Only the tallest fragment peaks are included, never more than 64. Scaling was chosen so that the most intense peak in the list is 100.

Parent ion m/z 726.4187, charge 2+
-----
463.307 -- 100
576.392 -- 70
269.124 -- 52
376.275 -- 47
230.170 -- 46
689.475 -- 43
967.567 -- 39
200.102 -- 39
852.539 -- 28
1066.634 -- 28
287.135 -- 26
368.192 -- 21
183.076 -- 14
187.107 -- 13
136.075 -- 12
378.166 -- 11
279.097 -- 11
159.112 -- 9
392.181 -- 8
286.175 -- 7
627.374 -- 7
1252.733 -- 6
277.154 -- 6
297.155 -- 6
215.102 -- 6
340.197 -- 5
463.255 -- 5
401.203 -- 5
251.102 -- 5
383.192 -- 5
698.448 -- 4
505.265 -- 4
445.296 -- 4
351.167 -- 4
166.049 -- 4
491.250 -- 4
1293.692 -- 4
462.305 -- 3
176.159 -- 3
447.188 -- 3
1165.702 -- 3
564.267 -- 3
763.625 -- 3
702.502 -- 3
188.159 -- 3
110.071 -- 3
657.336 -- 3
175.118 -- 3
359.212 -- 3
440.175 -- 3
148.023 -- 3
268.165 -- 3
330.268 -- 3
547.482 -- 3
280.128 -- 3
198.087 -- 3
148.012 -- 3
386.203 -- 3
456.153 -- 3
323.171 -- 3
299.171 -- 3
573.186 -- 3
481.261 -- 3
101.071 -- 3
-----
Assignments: 376.275 is y1, 463.307 is y2, 576.392 is y3, 689.475 is y4, 852.539 is y5, 967.567 is y6, 1066.634 is y7, 1165.702 is y8, 1252.733 is y9, 200.102 is b2, 287.135 is b3, 386.203 is b4, 445.296 is y2-H2O, 183.076 is b2-NH3, 269.124 is b3-H2O, 368.192 is b4-H2O, 159.112 is SV-CO internal, 187.107 is SV internal, 215.102 is VD internal, 251.102 is DY-CO internal, 268.165 is SVV-H2O internal, 277.154 is YL internal, 279.097 is DY internal, 286.175 is SVV internal, 378.166 is VDY internal, 392.181 is DYL internal, 401.203 is SVVD internal, 491.250 is VDYL internal, 505.265 is DYLI internal, 101.071 is Q immonium, 136.075 is Y immonium, 230.170 is intact tag
Shortlist:
1. AQSVVDYLISK[+229.1629], probability 99%
Modifications: a TMT 6/10/11-plex tag on K11
Formula: C63[13C]4H111N14[15N]O20
Monoisotopic mass: 1450.8234 Da
Bonds covered: 9 of 10
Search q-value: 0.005
Precursor neutral mass: 1450.823 Da
Order not fixed by the main ion series: A1-Q2

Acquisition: Digestion protease: trypsin. Which instrument? Orbitrap Fusion Lumos.